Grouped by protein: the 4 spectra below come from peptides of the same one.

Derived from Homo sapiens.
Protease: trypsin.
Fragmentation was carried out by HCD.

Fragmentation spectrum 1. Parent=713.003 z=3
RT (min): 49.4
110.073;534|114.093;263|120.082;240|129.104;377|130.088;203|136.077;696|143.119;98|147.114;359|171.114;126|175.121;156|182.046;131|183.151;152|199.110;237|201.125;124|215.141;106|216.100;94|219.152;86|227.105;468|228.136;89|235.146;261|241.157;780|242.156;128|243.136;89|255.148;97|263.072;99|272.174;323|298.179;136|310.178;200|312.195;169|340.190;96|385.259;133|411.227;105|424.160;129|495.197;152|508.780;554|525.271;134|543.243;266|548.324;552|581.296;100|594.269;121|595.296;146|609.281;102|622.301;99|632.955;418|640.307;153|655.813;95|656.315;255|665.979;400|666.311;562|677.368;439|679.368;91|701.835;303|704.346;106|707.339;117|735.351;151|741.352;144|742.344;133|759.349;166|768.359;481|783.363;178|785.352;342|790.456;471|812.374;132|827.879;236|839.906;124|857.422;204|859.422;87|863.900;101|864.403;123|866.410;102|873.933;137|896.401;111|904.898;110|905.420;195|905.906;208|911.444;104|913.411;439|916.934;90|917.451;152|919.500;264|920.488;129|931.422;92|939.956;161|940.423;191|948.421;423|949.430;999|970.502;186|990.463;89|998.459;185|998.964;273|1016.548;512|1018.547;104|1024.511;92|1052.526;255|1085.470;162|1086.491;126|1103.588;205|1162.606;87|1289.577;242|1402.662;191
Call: [Acetyl]-VVAGNHDIGFHYEMNTYK
Chance of being right: 0.99
Peak annotations: y_1 at 147.114, y_2 at 310.178, y_3 at 411.227, y_4 at 525.271, y_5 at 656.315, y_6 at 785.352, y_7 at 948.421, y_8 at 1085.470, y_8++ at 543.243, y_10 at 1289.577, y_11 at 1402.662, y_11++ at 701.835, y_12++ at 759.349, y_13++ at 827.879, y_15++ at 913.411, y_16+++ at 632.955, y_17++ at 998.459, y_17+++ at 665.979, b_2 at 241.157, b_3 at 312.195, b_7 at 735.351, b_10 at 1052.526, b_11++ at 595.296, b_13++ at 741.352, b_15++ at 863.900, y_1-H2O at 129.104, y_1-NH3 at 130.088, y_15-NH3++ at 904.898, y_16-NH3++ at 940.423, b_16-H2O++ at 905.420, b_16-NH3++ at 905.906, a_1 at 114.093, precursor-NH3+++ at 707.339, internal-VAG at 228.136, internal-YEM at 424.160, immonium H at 110.073, immonium F at 120.082, immonium Y at 136.077, y_17+++ M+1 at 666.311, b_15++ M+1 at 864.403, y_17++ M+1 at 998.964

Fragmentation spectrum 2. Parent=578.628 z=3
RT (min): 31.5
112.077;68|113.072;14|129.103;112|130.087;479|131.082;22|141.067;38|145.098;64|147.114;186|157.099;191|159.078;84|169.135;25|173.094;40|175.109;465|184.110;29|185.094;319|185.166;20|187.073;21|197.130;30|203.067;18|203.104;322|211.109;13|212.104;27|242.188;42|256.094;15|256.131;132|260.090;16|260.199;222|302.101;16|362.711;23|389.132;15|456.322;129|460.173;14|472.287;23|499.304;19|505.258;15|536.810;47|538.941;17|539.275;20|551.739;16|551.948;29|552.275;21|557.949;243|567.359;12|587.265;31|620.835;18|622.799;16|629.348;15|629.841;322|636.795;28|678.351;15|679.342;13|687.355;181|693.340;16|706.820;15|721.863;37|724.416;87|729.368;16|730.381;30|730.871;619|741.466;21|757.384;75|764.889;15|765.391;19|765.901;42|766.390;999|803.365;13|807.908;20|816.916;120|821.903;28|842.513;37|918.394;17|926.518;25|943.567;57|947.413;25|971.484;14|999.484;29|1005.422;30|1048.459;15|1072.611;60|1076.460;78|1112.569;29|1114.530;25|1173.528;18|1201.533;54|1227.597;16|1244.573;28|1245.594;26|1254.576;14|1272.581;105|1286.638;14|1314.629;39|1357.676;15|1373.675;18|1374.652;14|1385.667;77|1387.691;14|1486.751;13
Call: TTASDGEQ[Deamidated]TTREPVLK
Chance of being right: 0.99
Peak annotations: y_1 at 147.114, y_2 at 260.199, y_4 at 456.322, y_6 at 741.466, y_7 at 842.513, y_8 at 943.567, y_8++ at 472.287, y_9 at 1072.611, y_9++ at 536.810, y_11++ at 629.841, y_12++ at 687.355, y_13++ at 730.871, y_14++ at 766.390, y_15++ at 816.916, b_2 at 203.104, y_1-H2O at 129.103, y_1-NH3 at 130.087, y_2-H2O at 242.188, y_5-H2O at 567.359, y_11-H2O++ at 620.835, y_12-H2O++ at 678.351, y_13-H2O++ at 721.863, y_14-H2O++ at 757.384, y_15-H2O++ at 807.908, b_2-H2O at 185.094, b_3-H2O at 256.131, a_2 at 175.109, internal-AS-CO at 131.082, internal-AS-H2O at 141.067, internal-TA-CO at 145.098, internal-AS at 159.078, internal-PV-CO at 169.135, internal-TA at 173.094, internal-GE at 187.073, internal-PV at 197.130, internal-SD at 203.067, internal-SDG at 260.090, internal-DGE at 302.101, internal-SDGE at 389.132

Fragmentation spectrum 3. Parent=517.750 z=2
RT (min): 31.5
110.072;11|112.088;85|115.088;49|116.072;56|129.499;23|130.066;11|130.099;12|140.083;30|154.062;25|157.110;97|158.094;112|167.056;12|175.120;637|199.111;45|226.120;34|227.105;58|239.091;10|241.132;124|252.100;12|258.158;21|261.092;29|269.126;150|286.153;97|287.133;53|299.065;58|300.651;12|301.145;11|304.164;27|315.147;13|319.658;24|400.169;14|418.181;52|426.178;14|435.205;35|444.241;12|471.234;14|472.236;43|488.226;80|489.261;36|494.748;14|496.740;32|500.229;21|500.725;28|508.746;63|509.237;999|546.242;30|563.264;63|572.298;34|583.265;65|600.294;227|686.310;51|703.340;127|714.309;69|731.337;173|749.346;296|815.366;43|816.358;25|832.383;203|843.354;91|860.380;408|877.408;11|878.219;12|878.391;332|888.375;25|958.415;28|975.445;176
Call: REWQMER
Chance of being right: 0.99
Peak annotations: y_1 at 175.120, y_2 at 304.164, y_3 at 435.205, y_4 at 563.264, y_5 at 749.346, y_6 at 878.391, b_2 at 286.153, b_3 at 472.236, b_4 at 600.294, b_4++ at 300.651, b_5 at 731.337, b_6 at 860.380, y_1-H2O at 157.110, y_1-NH3 at 158.094, y_3-NH3 at 418.181, y_4-NH3 at 546.242, b_2-NH3 at 269.126, b_4-NH3 at 583.265, b_5-NH3 at 714.309, b_6-NH3 at 843.354, a_2 at 258.158, a_3 at 444.241, a_4 at 572.298, a_5 at 703.340, a_6 at 832.383, precursor-H2O++ at 508.746, precursor-NH3++ at 509.237, internal-ME at 261.092, internal-WQ at 315.147, immonium R-NH3 at 112.088

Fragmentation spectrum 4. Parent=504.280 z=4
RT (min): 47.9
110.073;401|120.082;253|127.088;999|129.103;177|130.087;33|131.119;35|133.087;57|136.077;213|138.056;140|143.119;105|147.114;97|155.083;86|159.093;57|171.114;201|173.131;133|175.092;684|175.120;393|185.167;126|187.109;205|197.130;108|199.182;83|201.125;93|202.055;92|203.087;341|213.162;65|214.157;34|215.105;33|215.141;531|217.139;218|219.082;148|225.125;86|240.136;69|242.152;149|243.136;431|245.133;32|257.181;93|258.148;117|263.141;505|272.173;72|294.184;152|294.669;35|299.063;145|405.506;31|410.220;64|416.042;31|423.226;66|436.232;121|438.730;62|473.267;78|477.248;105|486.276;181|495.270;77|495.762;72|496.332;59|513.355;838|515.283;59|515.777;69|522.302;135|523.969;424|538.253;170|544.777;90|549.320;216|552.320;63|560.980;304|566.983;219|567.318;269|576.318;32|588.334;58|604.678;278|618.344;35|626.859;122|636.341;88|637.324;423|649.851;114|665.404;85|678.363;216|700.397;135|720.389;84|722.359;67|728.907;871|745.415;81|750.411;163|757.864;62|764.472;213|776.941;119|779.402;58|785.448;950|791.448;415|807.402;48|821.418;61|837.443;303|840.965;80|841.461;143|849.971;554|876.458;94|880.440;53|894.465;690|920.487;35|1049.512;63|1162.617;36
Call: AMIELGFGRQNFHPLKR
Chance of being right: 0.99
Peak annotations: y_1 at 175.120, y_4 at 513.355, y_4++ at 257.181, y_10++ at 626.859, y_11++ at 700.397, y_12++ at 728.907, y_12+++ at 486.276, y_13++ at 785.448, y_13+++ at 523.969, y_14++ at 849.971, y_14+++ at 566.983, y_15+++ at 604.678, b_2 at 203.087, y_4-NH3 at 496.332, y_10-NH3++ at 618.344, y_12-NH3++ at 720.389, y_13-NH3++ at 776.941, y_14-H2O++ at 840.965, y_14-NH3++ at 841.461, a_2 at 175.092, immonium H at 110.073, immonium F at 120.082, y_14+++ M+1 at 567.318

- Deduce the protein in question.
  Metallophosphoesterase 1 (MPPE1, Q53F39).

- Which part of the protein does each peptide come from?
  AMIELGFGRQNFHPLKR (2-18), TTASDGEQTTREPVLK (56-71), REWQMER (94-100), VVAGNHDIGFHYEMNTYK (153-170).

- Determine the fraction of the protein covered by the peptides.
  Sequence coverage is 15% (58 of 396 residues).